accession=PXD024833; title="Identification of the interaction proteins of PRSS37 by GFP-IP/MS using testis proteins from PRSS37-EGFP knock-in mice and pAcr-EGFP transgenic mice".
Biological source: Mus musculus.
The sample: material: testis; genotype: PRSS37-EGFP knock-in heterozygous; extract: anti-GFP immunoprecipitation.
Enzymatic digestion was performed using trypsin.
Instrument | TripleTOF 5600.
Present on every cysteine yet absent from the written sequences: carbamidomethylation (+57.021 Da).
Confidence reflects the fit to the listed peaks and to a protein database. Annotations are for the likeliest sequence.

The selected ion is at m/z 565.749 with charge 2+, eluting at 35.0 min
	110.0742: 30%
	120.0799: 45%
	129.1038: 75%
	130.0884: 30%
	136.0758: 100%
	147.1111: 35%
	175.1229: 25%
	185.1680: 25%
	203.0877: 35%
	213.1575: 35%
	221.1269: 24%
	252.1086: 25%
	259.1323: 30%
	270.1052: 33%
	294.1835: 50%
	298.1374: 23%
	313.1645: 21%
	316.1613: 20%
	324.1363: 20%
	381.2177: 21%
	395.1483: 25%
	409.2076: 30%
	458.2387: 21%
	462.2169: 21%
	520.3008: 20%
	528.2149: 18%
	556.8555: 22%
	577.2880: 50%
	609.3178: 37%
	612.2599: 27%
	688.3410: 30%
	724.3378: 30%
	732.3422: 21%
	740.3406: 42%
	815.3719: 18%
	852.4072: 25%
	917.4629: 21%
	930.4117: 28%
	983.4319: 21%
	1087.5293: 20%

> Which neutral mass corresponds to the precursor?
The value is 1129.483 Da, the product of (m/z − 1.00728) and 2.

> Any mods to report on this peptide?
Yes, the peptide is modified: oxidation on M1.

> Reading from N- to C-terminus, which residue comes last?
K (lysine).

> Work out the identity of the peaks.
147.1111 y1 +K, 294.1835 y2 +F, 381.2177 y3 +S, 609.3178 y5 +DL, 724.3378 y6 +D, 852.4072 y7 +Q, 983.4319 y8 +M, 130.0884 y1-NH3, 120.0799 imm(F)

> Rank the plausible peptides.
M(ox)MQDDLSFK
P(correct): 0.90
Not ruled out: MM(ox)QDDLSFK (0.10)
Localization is not certain.

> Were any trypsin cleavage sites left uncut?
It has none.

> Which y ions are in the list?
y1, y2, y3, y5, y6, y7 and y8.

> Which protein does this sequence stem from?
Intraflagellar transport protein 74 homolog (Ift74, Q8BKE9), residues 420 to 428.